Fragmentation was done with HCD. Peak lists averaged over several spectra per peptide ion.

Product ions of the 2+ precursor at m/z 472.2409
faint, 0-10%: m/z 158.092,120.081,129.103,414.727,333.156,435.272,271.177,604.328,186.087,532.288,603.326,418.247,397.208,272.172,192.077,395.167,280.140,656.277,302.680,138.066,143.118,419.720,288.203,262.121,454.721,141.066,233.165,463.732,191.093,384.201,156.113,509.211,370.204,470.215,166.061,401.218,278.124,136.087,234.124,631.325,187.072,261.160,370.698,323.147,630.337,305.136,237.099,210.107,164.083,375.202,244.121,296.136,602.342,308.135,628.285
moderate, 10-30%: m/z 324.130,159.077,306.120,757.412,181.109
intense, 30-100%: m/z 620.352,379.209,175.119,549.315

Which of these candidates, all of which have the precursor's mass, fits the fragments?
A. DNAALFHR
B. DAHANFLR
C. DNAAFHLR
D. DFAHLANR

B, sequence DAHANFLR.

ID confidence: 99%
Fragment annotation: 120.081: immonium F | 158.092: y1-NH3 | 159.077: a2 | 175.119: y1 | 186.087: internal-AN | 187.072: b2 | 233.165: internal-FL-CO | 234.124: internal-NF-CO | 261.160: internal-FL | 262.121: internal-NF | 271.177: y2-NH3 | 280.140: internal-AHA | 288.203: y2 | 296.136: a3 | 306.120: b3-H2O | 323.147: internal-HAN | 324.130: b3 | 333.156: internal-ANF | 370.698: y6-NH3²⁺ | 375.202: internal-NFL | 379.209: y6²⁺ | 395.167: b4 | 414.727: y7²⁺ | 418.247: y3-NH3 | 435.272: y3 | 463.732: precursor-NH3²⁺ | 470.215: internal-HANF | 509.211: b5 | 532.288: y4-NH3 | 549.315: y4 | 603.326: y5-NH3 | 620.352: y5 | 628.285: a6 | 656.277: b6 | 757.412: y6